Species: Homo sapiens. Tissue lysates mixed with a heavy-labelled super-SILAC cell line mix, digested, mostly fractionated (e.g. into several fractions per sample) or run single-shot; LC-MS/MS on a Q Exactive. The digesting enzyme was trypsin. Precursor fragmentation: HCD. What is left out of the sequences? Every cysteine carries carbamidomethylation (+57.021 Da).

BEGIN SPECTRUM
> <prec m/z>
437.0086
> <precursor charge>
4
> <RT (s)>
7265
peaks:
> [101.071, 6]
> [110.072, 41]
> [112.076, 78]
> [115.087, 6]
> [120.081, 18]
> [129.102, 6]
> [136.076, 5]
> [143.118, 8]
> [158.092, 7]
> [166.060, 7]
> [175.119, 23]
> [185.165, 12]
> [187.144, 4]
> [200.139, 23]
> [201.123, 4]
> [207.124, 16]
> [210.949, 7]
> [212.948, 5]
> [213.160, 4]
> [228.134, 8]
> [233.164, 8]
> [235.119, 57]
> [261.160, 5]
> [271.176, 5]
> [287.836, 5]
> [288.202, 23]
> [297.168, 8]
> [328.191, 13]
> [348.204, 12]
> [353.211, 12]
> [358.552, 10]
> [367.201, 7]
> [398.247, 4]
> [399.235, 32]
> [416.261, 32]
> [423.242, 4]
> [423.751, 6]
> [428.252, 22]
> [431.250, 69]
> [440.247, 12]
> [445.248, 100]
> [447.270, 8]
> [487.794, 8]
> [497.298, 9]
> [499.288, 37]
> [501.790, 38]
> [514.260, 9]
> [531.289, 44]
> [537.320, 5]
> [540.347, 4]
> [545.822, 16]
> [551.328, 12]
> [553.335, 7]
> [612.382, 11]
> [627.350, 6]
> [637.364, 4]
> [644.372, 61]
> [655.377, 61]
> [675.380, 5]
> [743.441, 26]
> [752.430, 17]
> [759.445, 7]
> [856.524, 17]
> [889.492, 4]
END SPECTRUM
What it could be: {"[+42.0106]-KAGKLDPHLVLDQLR": "near certain, 98%"}
PTMs: acetylation on the N-terminus | Chemical formula: C78H133N23O22 | Precursor error: +3.3 ppm | Intensity explained: 65% | Cleavages seen: 10 of 14 | Protein's organism: Homo sapiens
Ion assignments: 101.071 [Q immonium], 110.072 [H immonium], 143.118 [a1+], 158.092 [y1-NH3+], 175.119 [y1+], 185.165 [int LV-CO], 207.124 [int PH-CO], 213.160 [int LV], 235.119 [int PH], 271.176 [a3+], 288.202 [y2+], 297.168 [b8+++], 328.191 [b6++], 348.204 [int PHL], 398.247 [y3-H2O+], 399.235 [y3-NH3+], 416.261 [y3+], 445.248 [b8++], 447.270 [int PHLV], 497.298 [y8++], 501.790 [b9++], 514.260 [y4-NH3+], 531.289 [y4+], 540.347 [b5+], 545.822 [y9++], 551.328 [b10++], 627.350 [y5-NH3+], 637.364 [b6-H2O+], 644.372 [y5+], 655.377 [b6+], 675.380 [int PHLVLD], 743.441 [y6+], 752.430 [b7+], 856.524 [y7+], 889.492 [b8+]